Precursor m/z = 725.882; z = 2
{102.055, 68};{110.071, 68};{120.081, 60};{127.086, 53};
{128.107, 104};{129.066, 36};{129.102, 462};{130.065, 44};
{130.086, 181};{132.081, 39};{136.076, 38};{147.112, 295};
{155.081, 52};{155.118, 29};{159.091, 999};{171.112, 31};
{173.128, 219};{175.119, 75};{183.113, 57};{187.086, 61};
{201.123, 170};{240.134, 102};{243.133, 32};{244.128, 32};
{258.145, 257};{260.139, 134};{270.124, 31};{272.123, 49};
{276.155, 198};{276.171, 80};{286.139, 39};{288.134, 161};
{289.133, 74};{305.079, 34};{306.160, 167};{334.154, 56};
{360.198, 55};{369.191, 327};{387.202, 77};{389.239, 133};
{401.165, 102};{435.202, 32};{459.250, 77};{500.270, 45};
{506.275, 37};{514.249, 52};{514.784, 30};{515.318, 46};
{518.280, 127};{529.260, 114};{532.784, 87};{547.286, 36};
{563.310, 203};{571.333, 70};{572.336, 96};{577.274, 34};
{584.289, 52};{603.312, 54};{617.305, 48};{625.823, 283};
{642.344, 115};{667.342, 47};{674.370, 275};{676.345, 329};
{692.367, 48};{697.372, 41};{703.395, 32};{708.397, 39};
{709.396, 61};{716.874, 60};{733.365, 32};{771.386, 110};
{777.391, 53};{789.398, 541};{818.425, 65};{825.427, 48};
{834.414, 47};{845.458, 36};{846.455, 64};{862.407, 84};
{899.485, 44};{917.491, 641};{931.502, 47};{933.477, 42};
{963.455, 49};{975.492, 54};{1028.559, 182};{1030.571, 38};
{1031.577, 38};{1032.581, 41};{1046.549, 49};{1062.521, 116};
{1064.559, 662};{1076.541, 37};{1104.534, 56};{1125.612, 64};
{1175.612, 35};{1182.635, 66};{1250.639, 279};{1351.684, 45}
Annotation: y1 at 147.112, y2 at 276.155, y3 at 389.239, y4 at 518.280, y6 at 674.370, y7 at 789.398, y8 at 917.491, y8++ at 459.250, y9 at 1064.559, y9++ at 532.784, y10 at 1250.639, y10++ at 625.823, y11 at 1351.684, y11++ at 676.345, b2 at 201.123, b3 at 387.202, b6 at 777.391, b7 at 834.414, b8 at 933.477, b9 at 1062.521, b10 at 1175.612, y1-H2O at 129.102, y1-NH3 at 130.086, y2-H2O at 258.145, y4-H2O at 500.270, y7-H2O at 771.386, y8-H2O at 899.485, y9-H2O at 1046.549, y10-NH3++ at 617.305, y11-H2O++ at 667.342, b2-H2O at 183.113, b3-H2O at 369.191, a2 at 173.128, parent-H2O++ at 716.874, int. EI at 243.133, int. KD at 244.128, int. TW-CO at 260.139, int. TW-H2O at 270.124, int. DGV at 272.123, int. FK at 276.171, int. GVE at 286.139, int. TW at 288.134, int. WF-CO at 306.160, int. WF at 334.154, int. DGVE at 401.165, int. TWF at 435.202, int. WFKD at 577.274, imm(E) at 102.055, imm(F) at 120.081, imm(W) at 159.091
Ranking:
1. VTWFKDGVEIEK (confidence 99%)
Elemental formula: C68H103N15O20; Calculated mass: 1449.7504 Da; Bond coverage: 11 of 11; Source protein: Titin (TTN, Q8WZ42); Protein positions: 28917-28928; Neutral mass: 1449.749 Da; Order taken from the database: none
Further peaks fit a co-eluting peptide: IGVGPPLDSTPTVAK (2+, m/z 726.41): b2 at 171.112, y5 at 515.318, y7 at 703.395, y8 at 818.425, y9 at 931.502, y10 at 1028.559, y11 at 1125.612, y12 at 1182.635

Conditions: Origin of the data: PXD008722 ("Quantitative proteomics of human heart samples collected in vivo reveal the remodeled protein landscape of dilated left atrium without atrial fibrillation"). The sample comes from Homo sapiens. Conditions of this sample: material: right atrium biopsy; clinical group: mitral valve regurgitation; fraction: 3. The protease used was trypsin. Spectra from Q Exactive, fragmentation method HCD.